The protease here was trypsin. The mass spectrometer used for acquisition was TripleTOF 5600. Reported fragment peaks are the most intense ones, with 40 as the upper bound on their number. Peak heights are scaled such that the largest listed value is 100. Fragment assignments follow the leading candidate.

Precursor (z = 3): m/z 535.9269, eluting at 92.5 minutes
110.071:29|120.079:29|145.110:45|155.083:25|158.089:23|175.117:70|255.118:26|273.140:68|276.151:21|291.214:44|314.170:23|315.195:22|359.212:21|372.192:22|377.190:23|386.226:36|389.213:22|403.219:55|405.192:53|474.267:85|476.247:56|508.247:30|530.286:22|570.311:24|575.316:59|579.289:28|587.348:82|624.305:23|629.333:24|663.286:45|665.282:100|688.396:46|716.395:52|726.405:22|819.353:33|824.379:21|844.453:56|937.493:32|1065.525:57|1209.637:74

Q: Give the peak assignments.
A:
y1: 175.117
y4: 474.267
y5: 587.348
y6: 716.395
y8: 844.453
b1: 276.151
b2: 405.192
b4: 665.282
b6: 819.353
internal AEL: 314.170
whole tag: 145.110

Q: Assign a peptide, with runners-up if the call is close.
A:
- (+144.10)-MEMEPGAELALDR, probability 99%